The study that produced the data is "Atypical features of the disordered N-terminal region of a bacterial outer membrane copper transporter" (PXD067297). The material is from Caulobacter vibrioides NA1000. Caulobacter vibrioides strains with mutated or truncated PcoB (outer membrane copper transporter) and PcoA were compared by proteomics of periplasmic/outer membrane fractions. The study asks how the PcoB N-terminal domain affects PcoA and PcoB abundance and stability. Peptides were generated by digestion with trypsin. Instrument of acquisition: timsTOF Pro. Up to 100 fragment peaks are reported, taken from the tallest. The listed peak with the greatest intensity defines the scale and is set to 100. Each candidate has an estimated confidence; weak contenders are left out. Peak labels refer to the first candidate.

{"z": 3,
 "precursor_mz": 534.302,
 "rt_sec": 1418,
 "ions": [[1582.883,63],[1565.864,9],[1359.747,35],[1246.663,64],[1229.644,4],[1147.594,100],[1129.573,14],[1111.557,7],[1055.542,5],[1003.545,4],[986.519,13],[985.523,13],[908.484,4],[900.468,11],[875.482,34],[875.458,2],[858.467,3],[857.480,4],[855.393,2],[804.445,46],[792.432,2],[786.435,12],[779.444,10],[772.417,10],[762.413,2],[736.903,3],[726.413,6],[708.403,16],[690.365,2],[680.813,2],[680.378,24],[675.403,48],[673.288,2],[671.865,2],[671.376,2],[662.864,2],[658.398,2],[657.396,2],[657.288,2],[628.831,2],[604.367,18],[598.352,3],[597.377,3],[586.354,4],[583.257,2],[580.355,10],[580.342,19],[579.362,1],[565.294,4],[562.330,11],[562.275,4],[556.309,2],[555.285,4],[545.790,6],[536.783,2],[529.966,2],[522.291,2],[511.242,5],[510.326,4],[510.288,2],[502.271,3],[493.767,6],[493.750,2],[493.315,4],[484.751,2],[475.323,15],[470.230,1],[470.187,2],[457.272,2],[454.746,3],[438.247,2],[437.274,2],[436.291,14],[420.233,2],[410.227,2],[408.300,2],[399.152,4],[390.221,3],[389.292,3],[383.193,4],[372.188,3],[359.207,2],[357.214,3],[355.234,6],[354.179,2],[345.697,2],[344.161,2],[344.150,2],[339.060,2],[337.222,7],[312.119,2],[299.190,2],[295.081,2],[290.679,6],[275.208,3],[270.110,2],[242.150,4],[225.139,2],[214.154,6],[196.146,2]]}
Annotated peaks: 214.15: a2 | 242.15: b2 | 275.21: y2 | 337.22: b3-H2O | 355.23: b3 | 357.21: internal LVGS | 372.19: internal VGSQ | 436.29: b4-H2O | 437.27: b4-NH3 | 438.25: y8 2+ | 475.32: y4 | 493.32: b5-H2O | 502.27: y9 2+ | 536.78: y10-H2O 2+ | 545.79: y10 2+ | 565.29: y11-H2O 2+ | 580.34: b6-H2O | 586.35: y5-H2O | 598.35: b6 | 604.37: y5 | 657.40: y6-H2O | 671.38: y13-H2O 2+ | 671.87: y13-NH3 2+ | 675.40: y6 | 680.38: y13 2+ | 708.40: b7-H2O | 726.41: b7 | 779.44: b8-H2O | 786.44: y7-H2O | 804.45: y7 | 875.48: y8 | 908.48: b9-H2O | 985.52: y9-H2O | 986.52: y9-NH3 | 1003.55: y9 | 1147.59: y11 | 1229.64: y12-NH3 | 1246.66: y12 | 1359.75: y13
Candidates, best first:
* QILVGSQAEAESIKK, probability 50%
* QIIVGSQAEAESIKK, probability 50%
Leucine and isoleucine cannot be told apart here.
Observed mass: 1599.884 Da